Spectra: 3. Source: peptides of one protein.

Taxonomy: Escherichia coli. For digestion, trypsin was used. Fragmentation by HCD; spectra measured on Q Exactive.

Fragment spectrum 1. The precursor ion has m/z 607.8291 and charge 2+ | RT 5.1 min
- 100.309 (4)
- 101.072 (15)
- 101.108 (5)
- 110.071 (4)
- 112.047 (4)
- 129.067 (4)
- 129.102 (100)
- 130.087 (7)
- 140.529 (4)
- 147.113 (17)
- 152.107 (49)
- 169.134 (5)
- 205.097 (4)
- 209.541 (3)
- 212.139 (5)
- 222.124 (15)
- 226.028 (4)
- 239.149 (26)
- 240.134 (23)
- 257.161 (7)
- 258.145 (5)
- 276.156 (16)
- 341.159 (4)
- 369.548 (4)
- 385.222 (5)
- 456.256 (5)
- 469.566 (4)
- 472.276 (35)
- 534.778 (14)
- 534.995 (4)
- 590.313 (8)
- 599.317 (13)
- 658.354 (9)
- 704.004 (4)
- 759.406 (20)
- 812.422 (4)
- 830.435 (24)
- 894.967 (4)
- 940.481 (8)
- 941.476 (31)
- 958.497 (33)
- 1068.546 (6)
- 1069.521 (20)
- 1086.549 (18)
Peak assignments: Imm-Q at 101.072, a1 at 101.108, y1-H2O at 129.102, y1-NH3 at 130.087, y1 at 147.113, b2-H2O at 239.149, b2-NH3 at 240.134, b2 at 257.161, y2-H2O at 258.145, y2 at 276.156, b3 at 385.222, b4 at 456.256, y3 at 472.276, b8²⁺ at 534.778, parent-NH3²⁺ at 599.317, y4 at 658.354, y5 at 759.406, y6-H2O at 812.422, y6 at 830.435, y7-H2O at 940.481, y7-NH3 at 941.476, y7 at 958.497, b8 at 1068.546, y8-NH3 at 1069.521, y8 at 1086.549
Candidate: KQQATWK[Crotonyl]EK (near certain)

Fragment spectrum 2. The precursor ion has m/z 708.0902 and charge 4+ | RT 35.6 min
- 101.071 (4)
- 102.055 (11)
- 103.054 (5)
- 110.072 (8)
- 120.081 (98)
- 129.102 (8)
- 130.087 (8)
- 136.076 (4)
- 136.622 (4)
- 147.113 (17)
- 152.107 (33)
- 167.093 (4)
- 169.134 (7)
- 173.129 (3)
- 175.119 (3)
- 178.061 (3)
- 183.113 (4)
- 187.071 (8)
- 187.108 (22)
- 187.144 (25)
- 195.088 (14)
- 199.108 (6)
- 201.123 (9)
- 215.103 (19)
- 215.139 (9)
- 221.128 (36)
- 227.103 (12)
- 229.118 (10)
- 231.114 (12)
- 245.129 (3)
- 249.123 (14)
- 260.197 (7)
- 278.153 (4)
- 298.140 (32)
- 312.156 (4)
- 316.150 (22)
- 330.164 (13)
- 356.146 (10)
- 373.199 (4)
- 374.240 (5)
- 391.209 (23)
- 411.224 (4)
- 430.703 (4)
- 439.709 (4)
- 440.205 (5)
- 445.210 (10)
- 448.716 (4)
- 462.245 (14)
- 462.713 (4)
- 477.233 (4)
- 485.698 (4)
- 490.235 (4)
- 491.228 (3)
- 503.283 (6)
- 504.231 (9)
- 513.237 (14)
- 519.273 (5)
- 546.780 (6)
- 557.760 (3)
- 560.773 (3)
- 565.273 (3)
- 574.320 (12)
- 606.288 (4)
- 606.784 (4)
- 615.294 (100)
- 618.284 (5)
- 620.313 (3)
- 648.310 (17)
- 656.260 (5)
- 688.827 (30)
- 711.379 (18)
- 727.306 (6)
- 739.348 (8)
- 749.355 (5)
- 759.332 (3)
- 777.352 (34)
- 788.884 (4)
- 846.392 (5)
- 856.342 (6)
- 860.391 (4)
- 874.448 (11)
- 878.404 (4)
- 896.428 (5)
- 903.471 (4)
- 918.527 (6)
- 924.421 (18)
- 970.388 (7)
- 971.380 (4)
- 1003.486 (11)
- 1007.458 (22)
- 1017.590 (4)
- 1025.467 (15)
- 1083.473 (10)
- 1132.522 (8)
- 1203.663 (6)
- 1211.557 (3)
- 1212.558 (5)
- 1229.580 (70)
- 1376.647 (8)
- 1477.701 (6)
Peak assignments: Imm-E at 102.055, Imm-H at 110.072, Imm-F at 120.081, y1-H2O at 129.102, y1-NH3 at 130.087, Imm-Y at 136.076, y1 at 147.113, a2 at 167.093, internal VT-CO at 173.129, internal VT-H2O at 183.113, internal GE at 187.071, internal DV-CO at 187.108, internal TI-CO at 187.144, b2 at 195.088, internal PE-CO at 199.108, internal VT at 201.123, internal DV at 215.103, internal TI at 215.139, internal FT-CO at 221.128, internal PE at 227.103, internal ID at 229.118, internal FT-H2O at 231.114, internal FP at 245.129, internal FT at 249.123, y2 at 260.197, internal DVT-H2O at 298.140, internal TID-H2O at 312.156, internal DVT at 316.150, internal TID at 330.164, internal PEE at 356.146, b3-H2O at 373.199, y3 at 374.240, b3 at 391.209, b4 at 462.245, b8²⁺ at 462.713, internal FTID at 477.233, y4 at 503.283, b9-H2O²⁺ at 504.231, b9²⁺ at 513.237, y9-H2O²⁺ at 557.760, b10-H2O²⁺ at 560.773, y5 at 574.320, y10-H2O²⁺ at 606.288, y10-NH3²⁺ at 606.784, y10²⁺ at 615.294, b11-H2O²⁺ at 618.284, a6 at 620.313, b6 at 648.310, y11²⁺ at 688.827, y6 at 711.379, internal PEEYHA at 727.306, y12²⁺ at 739.348, a7 at 749.355, b7 at 777.352, y13²⁺ at 788.884, y14²⁺ at 846.392, y7 at 874.448, a8 at 896.428, b8 at 924.421, y8 at 1003.486, b9-H2O at 1007.458, b9 at 1025.467, y9 at 1132.522, y10-NH3 at 1212.558, y10 at 1229.580, y11 at 1376.647, y12 at 1477.701
Candidate: GHK[Crotonyl]AGEEFTIDVTFPEEYHAENLK (near certain)

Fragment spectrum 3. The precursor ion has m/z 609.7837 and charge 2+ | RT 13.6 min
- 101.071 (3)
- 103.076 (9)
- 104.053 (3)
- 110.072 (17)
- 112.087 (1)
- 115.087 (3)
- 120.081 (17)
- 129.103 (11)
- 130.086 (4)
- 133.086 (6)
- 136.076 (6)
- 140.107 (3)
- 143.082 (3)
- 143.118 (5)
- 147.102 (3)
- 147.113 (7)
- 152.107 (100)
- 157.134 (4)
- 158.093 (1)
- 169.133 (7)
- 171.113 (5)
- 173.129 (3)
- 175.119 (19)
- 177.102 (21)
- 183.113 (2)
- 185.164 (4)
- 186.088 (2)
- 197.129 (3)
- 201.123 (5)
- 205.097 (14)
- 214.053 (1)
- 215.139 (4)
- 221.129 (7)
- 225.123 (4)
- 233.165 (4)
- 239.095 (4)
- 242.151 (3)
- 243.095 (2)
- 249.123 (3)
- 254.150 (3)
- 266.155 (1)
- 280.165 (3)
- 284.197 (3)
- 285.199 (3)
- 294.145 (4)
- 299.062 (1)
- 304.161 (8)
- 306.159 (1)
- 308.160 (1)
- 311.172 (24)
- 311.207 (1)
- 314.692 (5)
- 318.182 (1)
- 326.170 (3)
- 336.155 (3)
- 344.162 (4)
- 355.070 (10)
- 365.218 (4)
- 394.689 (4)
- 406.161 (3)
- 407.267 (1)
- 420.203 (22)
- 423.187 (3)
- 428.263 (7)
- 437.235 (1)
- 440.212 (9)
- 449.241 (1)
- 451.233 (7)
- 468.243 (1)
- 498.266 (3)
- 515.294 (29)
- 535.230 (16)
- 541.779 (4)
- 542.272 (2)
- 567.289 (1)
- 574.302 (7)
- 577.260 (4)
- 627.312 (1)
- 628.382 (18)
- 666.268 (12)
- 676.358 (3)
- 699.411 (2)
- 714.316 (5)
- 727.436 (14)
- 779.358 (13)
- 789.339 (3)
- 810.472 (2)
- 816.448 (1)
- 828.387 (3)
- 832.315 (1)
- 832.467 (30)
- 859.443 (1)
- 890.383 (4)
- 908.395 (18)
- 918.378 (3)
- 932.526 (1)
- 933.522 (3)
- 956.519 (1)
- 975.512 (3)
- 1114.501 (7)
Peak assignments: Imm-M at 104.053, Imm-R-NH3 at 112.087, y1-NH3 at 158.093, y1 at 175.119, b2-NH3 at 294.145, y2 at 306.159, b2 at 311.172, y3 at 420.203, b3-NH3 at 423.187, b3 at 440.212, y4 at 535.230, y5 at 666.268, y6 at 779.358, y7-H2O at 890.383, y7 at 908.395
Candidate: NK[Crotonyl]ELMDNMR (near certain)

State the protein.
Trigger factor (tig, P0A851).

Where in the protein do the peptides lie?
KQQATWKEK (146-154), GHKAGEEFTIDVTFPEEYHAENLK (204-227), NKELMDNMR (391-399).

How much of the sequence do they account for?
42 of its 432 residues (10%).